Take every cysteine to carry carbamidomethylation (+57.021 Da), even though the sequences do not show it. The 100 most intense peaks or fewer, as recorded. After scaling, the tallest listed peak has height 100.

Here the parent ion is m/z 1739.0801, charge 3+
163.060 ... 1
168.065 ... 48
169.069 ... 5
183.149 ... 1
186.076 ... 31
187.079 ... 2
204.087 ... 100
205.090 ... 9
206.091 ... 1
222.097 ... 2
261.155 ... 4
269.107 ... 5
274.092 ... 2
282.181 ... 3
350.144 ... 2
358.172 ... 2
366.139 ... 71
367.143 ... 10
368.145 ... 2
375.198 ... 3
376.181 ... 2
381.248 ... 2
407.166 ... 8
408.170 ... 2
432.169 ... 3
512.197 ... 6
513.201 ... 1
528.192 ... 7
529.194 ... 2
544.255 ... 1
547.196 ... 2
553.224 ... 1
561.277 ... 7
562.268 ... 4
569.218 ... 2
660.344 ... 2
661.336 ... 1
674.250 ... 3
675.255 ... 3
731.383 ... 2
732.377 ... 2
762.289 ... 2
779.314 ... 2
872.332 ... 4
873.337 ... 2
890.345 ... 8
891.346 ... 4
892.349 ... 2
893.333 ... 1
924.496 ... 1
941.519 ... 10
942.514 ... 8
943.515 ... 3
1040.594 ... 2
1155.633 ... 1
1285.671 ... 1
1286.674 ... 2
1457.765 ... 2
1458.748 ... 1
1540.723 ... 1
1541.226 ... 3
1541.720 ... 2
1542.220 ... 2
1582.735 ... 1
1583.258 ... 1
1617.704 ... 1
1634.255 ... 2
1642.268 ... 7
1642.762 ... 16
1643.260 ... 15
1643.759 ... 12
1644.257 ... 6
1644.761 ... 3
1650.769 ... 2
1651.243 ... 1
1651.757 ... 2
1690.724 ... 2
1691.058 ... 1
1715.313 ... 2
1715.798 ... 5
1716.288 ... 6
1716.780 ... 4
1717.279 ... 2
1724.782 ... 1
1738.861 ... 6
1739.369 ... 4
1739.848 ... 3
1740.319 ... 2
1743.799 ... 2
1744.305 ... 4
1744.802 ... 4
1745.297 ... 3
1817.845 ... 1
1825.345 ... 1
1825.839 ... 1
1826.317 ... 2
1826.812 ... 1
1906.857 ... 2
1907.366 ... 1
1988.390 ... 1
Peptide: MHYDQSQPPYYN[Glycan:HexNAc5Hex6Fuc1]VTAMNVPIAVWNGGK isolated at M+1 (probable)
PTMs: an N-glycan of composition HexNAc5Hex6Fuc1 on N12
Explained intensity: 80%
Cleavages seen: 14 of 26
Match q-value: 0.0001
Labelled peaks:
168.065: HexNAc-2H2O oxonium
169.069: HexNAc-2H2O oxonium isotope
186.076: HexNAc-H2O oxonium
187.079: HexNAc-H2O oxonium isotope
204.087: HexNAc oxonium
205.090: HexNAc oxonium isotope
206.091: HexNAc oxonium 2nd isotope
261.155: y3
269.107: b2
282.181: internal-PIA
358.172: y4-NH3
366.139: HexHexNAc oxonium
367.143: HexHexNAc oxonium isotope
368.145: HexHexNAc oxonium 2nd isotope
375.198: y4
381.248: internal-VPIA
432.169: b3
512.197: HexHexNAcFuc oxonium
513.201: HexHexNAcFuc oxonium isotope
528.192: Hex2HexNAc oxonium
529.194: Hex2HexNAc oxonium isotope
544.255: y5-NH3
547.196: b4
561.277: y5
660.344: y6
731.383: y7
762.289: b6
872.332: b7-H2O
873.337: b7-H2O isotope
890.345: b7
891.346: b7 isotope
892.349: b7 2nd isotope
924.496: y9-NH3
941.519: y9
942.514: y9 isotope
943.515: y9 2nd isotope
1040.594: y10
1285.671: y12
1286.674: y12 isotope
1457.765: y14
1540.723: Y0++
1541.226: Y0++ isotope
1541.720: Y0++ 2nd isotope
1542.220: Y0++ 3rd isotope
1642.268: Y1++
1642.762: Y1++ isotope
1643.260: Y1++ 2nd isotope
1643.759: Y1++ 3rd isotope
1743.799: Y2++
1744.305: Y2++ isotope
1744.802: Y2++ 2nd isotope
1745.297: Y2++ 3rd isotope

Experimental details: The protease here was trypsin. Peptides were fragmented with HCD.